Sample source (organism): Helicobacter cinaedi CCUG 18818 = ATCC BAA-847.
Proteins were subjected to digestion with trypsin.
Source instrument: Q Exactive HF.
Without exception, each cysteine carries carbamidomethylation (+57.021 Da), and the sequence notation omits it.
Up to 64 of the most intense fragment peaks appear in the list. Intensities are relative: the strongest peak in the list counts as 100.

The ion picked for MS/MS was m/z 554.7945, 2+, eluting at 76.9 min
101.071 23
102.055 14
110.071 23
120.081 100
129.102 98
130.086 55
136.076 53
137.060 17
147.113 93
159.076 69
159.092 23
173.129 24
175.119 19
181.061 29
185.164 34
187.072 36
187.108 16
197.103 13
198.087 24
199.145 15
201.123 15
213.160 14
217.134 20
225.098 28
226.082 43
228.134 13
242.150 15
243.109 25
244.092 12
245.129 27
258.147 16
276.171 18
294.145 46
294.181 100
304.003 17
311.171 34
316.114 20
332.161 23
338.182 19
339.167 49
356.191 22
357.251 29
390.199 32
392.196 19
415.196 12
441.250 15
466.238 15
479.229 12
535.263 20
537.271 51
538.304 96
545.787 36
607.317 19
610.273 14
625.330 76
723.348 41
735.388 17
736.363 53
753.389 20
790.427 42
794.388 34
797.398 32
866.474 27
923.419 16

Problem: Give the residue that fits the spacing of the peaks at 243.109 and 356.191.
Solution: The spacing comes out at 113.082. That corresponds to leucine or isoleucine (L/I), residue mass 113.084.

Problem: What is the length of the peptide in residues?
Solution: The peptide is 9 residues long.

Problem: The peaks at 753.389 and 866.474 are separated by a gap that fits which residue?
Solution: Subtraction gives 113.085, which matches the residue mass of leucine or isoleucine (L/I) (113.084).

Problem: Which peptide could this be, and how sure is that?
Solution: QNLQSPFFK [secure]

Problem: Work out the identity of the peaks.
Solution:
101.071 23 a1+
102.055 14 ?
110.071 23 ?
120.081 100 Imm-F
129.102 98 y1-H2O+
130.086 55 y1-NH3+
136.076 53 ?
137.060 17 ?
147.113 93 y1+
159.076 69 ?
159.092 23 ?
173.129 24 ?
175.119 19 ?
181.061 29 ?
185.164 34 ?
187.072 36 ?
187.108 16 ?
197.103 13 ?
198.087 24 ?
199.145 15 ?
201.123 15 ?
213.160 14 ?
217.134 20 internal PF-CO
225.098 28 b2-H2O+
226.082 43 b2-NH3+
228.134 13 internal NL
242.150 15 internal LQ
243.109 25 b2+
244.092 12 ?
245.129 27 internal PF
258.147 16 ?
276.171 18 y2-H2O+
294.145 46 ?
294.181 100 y2+
304.003 17 ?
311.171 34 ?
316.114 20 ?
332.161 23 internal SPF
338.182 19 b3-H2O+
339.167 49 b3-NH3+
356.191 22 b3+
357.251 29 ?
390.199 32 ?
392.196 19 internal PFF
415.196 12 ?
441.250 15 y3+
466.238 15 b4-H2O+
479.229 12 internal SPFF
535.263 20 ?
537.271 51 ?
538.304 96 y4+
545.787 36 precursor-H2O++
607.317 19 y5-H2O+
610.273 14 ?
625.330 76 y5+
723.348 41 ?
735.388 17 y6-H2O+
736.363 53 y6-NH3+
753.389 20 y6+
790.427 42 ?
794.388 34 ?
797.398 32 b7-H2O+
866.474 27 y7+
923.419 16 ?

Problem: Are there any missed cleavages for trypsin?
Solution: Count: 0.

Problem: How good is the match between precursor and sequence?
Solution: Calculated m/z 554.7929 implies an error of +2.8 ppm.